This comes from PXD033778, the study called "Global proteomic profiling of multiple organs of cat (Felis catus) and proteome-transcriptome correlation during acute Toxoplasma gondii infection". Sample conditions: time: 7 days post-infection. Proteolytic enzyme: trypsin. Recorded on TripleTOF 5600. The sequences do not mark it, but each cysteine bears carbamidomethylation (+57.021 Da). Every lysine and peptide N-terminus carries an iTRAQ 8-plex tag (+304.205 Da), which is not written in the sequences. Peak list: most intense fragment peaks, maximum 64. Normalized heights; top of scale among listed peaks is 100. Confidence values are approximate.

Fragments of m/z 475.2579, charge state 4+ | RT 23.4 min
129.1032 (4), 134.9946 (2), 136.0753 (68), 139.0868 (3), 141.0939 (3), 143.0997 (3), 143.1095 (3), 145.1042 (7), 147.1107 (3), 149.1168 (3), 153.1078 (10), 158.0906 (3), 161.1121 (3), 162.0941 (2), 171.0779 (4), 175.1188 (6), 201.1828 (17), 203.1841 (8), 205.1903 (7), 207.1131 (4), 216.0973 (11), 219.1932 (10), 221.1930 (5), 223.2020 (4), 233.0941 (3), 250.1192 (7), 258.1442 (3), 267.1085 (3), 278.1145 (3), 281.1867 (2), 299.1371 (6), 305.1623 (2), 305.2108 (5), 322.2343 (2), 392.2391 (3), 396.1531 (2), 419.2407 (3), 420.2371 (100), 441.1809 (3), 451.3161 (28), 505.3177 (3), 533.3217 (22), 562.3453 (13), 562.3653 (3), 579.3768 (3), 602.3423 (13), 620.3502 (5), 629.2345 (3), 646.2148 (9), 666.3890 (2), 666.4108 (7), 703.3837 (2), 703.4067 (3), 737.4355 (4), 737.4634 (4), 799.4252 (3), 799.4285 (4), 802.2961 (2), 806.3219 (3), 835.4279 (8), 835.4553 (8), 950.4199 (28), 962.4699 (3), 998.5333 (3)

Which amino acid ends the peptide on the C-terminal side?
That is lysine (K).

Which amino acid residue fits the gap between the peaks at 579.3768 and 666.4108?
Gap: 87.0340 | Match: serine (S) | Residue mass: 87.0320

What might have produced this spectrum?
* DISTNYYASQK	secure, 99%

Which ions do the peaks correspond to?
m/z 136.08: Y immonium
m/z 216.10: internal-TN
m/z 250.12: internal-NY-CO
m/z 278.11: internal-NY
m/z 305.21: whole tag
m/z 392.24: a1
m/z 420.24: b1
m/z 451.32: y1
m/z 533.32: b2
m/z 562.35: y2-NH3
m/z 579.38: y2
m/z 602.34: b3-H2O
m/z 620.35: b3
m/z 666.41: y3
m/z 703.38: b4-H2O
m/z 737.44: y4
m/z 835.46: b5

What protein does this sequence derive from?
Histidine kinase/HSP90-like ATPase domain-containing protein (HSP90B1, A0ABI7Y6C6), residues 672 to 682.